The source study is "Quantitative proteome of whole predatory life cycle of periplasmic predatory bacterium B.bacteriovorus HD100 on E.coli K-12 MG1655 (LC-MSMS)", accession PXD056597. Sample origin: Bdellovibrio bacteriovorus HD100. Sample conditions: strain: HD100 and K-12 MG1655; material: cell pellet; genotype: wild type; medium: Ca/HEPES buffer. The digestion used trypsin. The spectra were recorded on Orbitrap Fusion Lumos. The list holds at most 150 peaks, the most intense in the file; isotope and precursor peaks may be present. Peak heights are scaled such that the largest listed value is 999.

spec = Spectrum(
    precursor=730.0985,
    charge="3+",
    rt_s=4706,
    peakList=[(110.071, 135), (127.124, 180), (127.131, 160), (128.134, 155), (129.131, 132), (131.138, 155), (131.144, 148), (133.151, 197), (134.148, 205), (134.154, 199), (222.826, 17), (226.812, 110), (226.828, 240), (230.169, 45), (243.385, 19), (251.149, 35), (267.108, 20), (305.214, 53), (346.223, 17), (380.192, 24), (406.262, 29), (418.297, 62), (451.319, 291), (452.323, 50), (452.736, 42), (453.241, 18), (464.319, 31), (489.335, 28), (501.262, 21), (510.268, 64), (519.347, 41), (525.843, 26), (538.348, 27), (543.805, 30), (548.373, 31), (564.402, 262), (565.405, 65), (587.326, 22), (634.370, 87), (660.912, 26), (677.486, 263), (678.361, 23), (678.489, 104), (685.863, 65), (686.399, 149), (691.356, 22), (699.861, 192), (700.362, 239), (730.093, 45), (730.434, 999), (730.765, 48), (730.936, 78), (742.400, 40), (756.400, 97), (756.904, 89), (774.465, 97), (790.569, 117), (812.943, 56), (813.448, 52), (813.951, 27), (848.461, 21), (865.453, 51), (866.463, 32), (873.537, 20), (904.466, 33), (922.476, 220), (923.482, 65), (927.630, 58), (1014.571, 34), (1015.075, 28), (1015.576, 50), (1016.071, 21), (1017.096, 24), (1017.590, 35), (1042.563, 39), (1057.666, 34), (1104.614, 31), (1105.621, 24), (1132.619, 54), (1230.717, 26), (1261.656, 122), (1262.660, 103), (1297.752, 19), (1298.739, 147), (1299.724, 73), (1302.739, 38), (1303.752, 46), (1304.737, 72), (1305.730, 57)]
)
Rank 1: [TMTpro]-TLDSGSGPIEHLILK[TMTpro] - very strong, 99%
Modified residues: a TMTpro tag on the N-terminus and a TMTpro tag on K15
Elemental formula: C86[13C]14H168N20[15N]4O29
Calculated monoisotopic mass: 2187.2760 Da
Mass error: -1.1 ppm
Matched intensity: 60%
Backbone bonds with an ion: 11 of 14
Protein: Uncharacterized protein (Bd2039, Q6MLH2)
Position in protein: 124-138
Species: Bdellovibrio bacteriovorus
Labelled peaks: 451.319 y(1) +K[TMTpro], 564.402 y(2) +L, 677.486 y(3) +I, 790.569 y(4) +L, 927.630 y(5) +H, 464.319 y(5)^2, 406.262 b(1) +[TMTpro]-T, 519.347 b(2) +L, 634.370 b(3) +D, 865.453 b(6) +SGS, 922.476 b(7) +G, 1132.619 b(9) +PI, 1261.656 b(10) +E, 699.861 b(11)^2 +H, 756.400 b(12)^2 +L, 812.943 b(13)^2 +I, 904.466 b(7)-18, 1104.614 a(9), 730.093 prec^3, 251.149 HL internal, 267.108 EH internal, 380.192 IEH internal, 110.071 imm. H, 305.214 intact tag, 127.124 reporter, 127.131 reporter, 128.134 reporter, 129.131 reporter, 131.138 reporter, 131.144 reporter, 133.151 reporter, 134.148 reporter, 134.154 reporter, 452.323 y(1)+i, 565.405 y(2)+i, 678.489 y(3)+i, 700.362 b(11)^2+i, 756.904 b(12)^2+i, 813.448 b(13)^2+i, 813.951 b(13)^2+2i, 866.463 b(6)+i, 923.482 b(7)+i, 1105.621 a(9)+i, 1262.660 b(10)+i